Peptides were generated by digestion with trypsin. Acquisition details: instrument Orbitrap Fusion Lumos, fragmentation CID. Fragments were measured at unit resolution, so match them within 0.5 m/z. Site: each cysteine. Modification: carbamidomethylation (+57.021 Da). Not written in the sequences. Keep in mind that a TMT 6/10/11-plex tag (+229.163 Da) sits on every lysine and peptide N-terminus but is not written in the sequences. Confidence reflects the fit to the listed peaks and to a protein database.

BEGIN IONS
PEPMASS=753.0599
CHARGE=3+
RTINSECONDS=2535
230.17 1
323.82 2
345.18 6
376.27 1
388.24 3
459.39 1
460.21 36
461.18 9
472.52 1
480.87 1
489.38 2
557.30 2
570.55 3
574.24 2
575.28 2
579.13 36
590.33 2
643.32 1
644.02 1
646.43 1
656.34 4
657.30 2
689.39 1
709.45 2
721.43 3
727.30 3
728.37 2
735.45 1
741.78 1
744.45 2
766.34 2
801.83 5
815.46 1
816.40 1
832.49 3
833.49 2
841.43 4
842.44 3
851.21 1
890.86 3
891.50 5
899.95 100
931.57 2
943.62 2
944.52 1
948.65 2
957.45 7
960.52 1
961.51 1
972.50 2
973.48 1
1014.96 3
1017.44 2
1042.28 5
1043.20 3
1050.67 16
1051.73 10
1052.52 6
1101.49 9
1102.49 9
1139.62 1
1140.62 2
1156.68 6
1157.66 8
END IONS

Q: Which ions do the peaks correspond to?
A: y3++ +NKR 323.82, y4++ +E 388.24, y5 +G 832.49, y8 +PVQ 1156.68, y8++ 579.13, y14++ 899.95, y15++ +D 957.45, b1 +D 345.18, b2 +D 460.21, b4 +PV 656.34, b5 +A 727.30, b6 +N 841.43, b7 +M 972.50, b8 +E 1101.49, b15++ 1042.28, b2 isotope 461.18, b4 isotope 657.30, b5 isotope 728.37, y5 isotope 833.49, b6 isotope 842.44, b7 isotope 973.48

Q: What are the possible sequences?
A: DDPVANMEPVQGENKR, near certain, 99%